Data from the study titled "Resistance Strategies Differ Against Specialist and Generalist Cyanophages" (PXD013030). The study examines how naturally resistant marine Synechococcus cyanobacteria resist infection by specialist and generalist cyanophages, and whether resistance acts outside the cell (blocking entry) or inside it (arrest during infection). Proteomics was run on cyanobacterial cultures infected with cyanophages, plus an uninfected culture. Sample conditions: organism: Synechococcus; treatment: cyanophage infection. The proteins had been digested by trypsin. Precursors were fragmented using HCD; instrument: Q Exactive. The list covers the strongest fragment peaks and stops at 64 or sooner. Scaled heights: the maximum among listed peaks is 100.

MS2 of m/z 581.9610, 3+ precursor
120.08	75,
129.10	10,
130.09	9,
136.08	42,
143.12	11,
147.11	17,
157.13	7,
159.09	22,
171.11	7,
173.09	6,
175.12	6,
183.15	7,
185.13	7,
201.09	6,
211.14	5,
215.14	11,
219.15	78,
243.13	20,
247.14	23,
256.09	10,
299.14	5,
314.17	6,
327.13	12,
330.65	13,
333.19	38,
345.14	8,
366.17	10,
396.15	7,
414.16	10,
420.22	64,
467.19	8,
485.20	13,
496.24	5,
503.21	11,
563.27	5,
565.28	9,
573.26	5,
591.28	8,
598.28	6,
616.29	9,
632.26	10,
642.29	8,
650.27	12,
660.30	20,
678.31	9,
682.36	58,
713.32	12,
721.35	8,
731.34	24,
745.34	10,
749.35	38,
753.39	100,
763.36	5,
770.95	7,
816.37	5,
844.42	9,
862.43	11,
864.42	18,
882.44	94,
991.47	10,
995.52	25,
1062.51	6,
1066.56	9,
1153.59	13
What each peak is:
- y(1)+ +K, 147.11
- y(2)+ +W, 333.19
- y(3)+ +S, 420.22
- y(5)+ +VY, 682.36
- y(6)+ +A, 753.39
- y(7)+ +E, 882.44
- y(8)+ +L, 995.52
- y(9)+ +A, 1066.56
- y(10)+ +S, 1153.59
- b(2)+ +FV, 247.14
- b(6)+, 591.28
- b(7)+ +S, 678.31
- b(8)+ +A, 749.35
- b(9)+ +L, 862.43
- b(10)+ +E, 991.47
- b(11)+ +A, 1062.51
- y(1)-H2O+, 129.10
- y(1)-NH3+, 130.09
- y(4)-H2O+, 565.28
- y(7)-H2O+, 864.42
- b(5)-NH3+, 503.21
- b(6)-H2O+, 573.26
- b(7)-H2O+, 660.30
- b(8)-H2O+, 731.34
- b(9)-H2O+, 844.42
- a(2)+, 219.15
- a(8)+, 721.35
- internal AV-CO, 143.12
- internal AL-CO, 157.13
- internal AV, 171.11
- internal TA, 173.09
- internal AL, 185.13
- internal EA, 201.09
- internal LE-CO, 215.14
- internal LE, 243.13
- internal ALE, 314.17
- internal N[Deamidated]GTA, 345.14
- imm. F, 120.08
- imm. Y, 136.08
- imm. W, 159.09
Possible sequences:
1) FVN[Deamidated]GTASALEAVYSWK (95%)
Elemental formula: C81H118N18O25
Precursor mass error: +5.5 ppm
Cleavages seen: 10 of 15
Order not fixed by the main ion series: F1-V2, N3-A6, V12-Y13